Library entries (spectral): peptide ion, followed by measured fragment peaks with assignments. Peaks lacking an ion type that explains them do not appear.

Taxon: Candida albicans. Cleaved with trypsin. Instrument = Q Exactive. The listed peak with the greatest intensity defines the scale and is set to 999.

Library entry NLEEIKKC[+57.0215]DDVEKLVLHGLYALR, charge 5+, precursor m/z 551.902
> 692.413 -> 999 "y6+"
> 2510.357 -> 946 "y21-H2O+"
> 829.472 -> 811 "y7+"
> 522.307 -> 535 "y4+"
> 2528.369 -> 464 "y21+"
> 1154.715 -> 344 "y10+"
> 942.562 -> 329 "y8+"
> 200.140 -> 306 "a2+"
> 2029.098 -> 287 "y17+"
> 2641.462 -> 233 "y22+"
> 2381.327 -> 222 "y20-H2O+"
> 1282.808 -> 201 "y11+"
> 2157.209 -> 178 "y18+"
> 635.395 -> 162 "y5+"
> 1411.848 -> 155 "y12+"
> 2270.278 -> 142 "y19+"
> 1510.920 -> 102 "y13+"
> 201.124 -> 99 "internal VE-CO"
> 359.243 -> 93 "y3+"
> 1041.639 -> 72 "y9+"
> 215.139 -> 69 "internal LE-CO"
> 240.136 -> 62 "internal EK-H2O"
> 259.094 -> 50 "internal EE"
> 951.011 -> 47 "y16++"
> 241.083 -> 47 "internal EE-H2O"
> 243.136 -> 45 "internal LE"
> 228.135 -> 44 "b2+"
> 229.120 -> 39 "internal VE"
> 428.272 -> 36 "y11+++"
> 862.481 -> 36 "y15-NH3++"
> 532.254 -> 34 "internal KKC[+57.0215]D"
> 542.657 -> 33 "y14+++"
> 697.430 -> 33 "y12-H2O++"
> 521.320 -> 31 "y9++"
> 251.153 -> 30 "internal LH"
> 258.146 -> 29 "internal EK"
> 211.109 -> 29 "b2-NH3+"
> 372.180 -> 28 "internal LEE"
> 288.204 -> 25 "y2+"
> 242.186 -> 24 "internal IK"
> 231.098 -> 23 "internal EE-CO"
> 391.094 -> 22 "internal C[+57.0215]DD"
> 308.172 -> 21 "internal LHG"
> 350.221 -> 19 "internal VLH"
Estimated confidence: 99%